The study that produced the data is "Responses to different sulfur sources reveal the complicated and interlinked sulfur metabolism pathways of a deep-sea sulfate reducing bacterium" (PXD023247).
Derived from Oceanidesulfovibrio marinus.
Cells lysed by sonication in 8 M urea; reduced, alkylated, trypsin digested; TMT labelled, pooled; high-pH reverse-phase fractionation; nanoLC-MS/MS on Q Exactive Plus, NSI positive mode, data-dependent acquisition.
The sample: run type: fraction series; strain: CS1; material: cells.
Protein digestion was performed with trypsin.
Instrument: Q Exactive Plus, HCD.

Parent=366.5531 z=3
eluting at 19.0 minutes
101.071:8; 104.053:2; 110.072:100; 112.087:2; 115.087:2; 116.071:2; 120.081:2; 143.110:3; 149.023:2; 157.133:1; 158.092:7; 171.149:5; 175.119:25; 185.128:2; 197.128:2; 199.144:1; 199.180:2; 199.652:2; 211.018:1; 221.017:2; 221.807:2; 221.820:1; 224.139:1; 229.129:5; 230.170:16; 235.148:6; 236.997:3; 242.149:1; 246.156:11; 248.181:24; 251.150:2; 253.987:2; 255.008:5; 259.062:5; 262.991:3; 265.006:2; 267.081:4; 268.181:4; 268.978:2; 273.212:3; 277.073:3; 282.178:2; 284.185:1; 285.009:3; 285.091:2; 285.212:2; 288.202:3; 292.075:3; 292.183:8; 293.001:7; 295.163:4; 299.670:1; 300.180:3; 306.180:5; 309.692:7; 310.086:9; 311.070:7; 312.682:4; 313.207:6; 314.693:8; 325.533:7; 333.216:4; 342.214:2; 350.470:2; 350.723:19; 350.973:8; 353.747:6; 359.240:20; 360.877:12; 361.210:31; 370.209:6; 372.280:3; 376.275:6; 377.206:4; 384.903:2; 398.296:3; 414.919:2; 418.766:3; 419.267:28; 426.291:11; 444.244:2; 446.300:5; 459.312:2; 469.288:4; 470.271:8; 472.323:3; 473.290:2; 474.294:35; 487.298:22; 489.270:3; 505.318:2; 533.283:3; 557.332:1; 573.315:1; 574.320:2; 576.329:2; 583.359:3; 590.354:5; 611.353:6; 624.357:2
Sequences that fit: {"[+229.1629]-MLHQLAR": "99%"}
PTMs: a TMT 6/10/11-plex tag on the N-terminus; Chemical formula: C45[13C]4H85N14[15N]O11S; Calculated mass: 1096.6378 Da; Mass error: -0.3 ppm; Bond coverage: 6 of 6; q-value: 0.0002
Assignments:
175.119 y1
246.156 y2
359.240 y3
487.298 y4
624.357 y5
312.682 y5++
361.210 b1
474.294 b2
611.353 b3
306.180 b3++
370.209 b4++
158.092 y1-NH3
229.129 y2-NH3
342.214 y3-NH3
469.288 y4-H2O
470.271 y4-NH3
333.216 a1
446.300 a2
583.359 a3
360.877 prec-NH3+++
157.133 int(LA-CO)
185.128 int(LA)
242.149 int(QL)
251.150 int(LH)
101.071 immonium Q
104.053 immonium M
110.072 immonium H
112.087 immonium R-NH3
230.170 intact tag